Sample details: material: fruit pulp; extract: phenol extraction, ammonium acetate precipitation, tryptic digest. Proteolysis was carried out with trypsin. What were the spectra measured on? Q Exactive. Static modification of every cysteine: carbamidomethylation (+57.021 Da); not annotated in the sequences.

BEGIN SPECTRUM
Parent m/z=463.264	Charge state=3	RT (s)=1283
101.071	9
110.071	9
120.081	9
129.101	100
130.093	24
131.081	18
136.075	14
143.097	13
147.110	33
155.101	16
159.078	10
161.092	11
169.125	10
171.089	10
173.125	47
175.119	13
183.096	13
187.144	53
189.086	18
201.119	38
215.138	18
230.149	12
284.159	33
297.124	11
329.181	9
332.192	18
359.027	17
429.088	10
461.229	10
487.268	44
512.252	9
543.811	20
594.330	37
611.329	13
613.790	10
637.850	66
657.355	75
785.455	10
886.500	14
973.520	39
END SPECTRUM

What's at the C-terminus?
That is lysine (K).

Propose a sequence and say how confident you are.
1. ISTISTKPVEGQK (0.99)

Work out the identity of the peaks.
Q immonium: 101.071
y1-H2O: 129.101
y1: 147.110
int ST-CO: 161.092
a2: 173.125
int TI-CO: 187.144
int ST: 189.086
b2: 201.119
int TI: 215.138
int TK: 230.149
b3-H2O: 284.159
y6^2: 329.181
y3: 332.192
y4: 461.229
y9^2: 487.268
y10^2: 543.811
y11^2: 594.330
y12^2: 637.850
y6: 657.355
y7: 785.455
y8: 886.500
y9: 973.520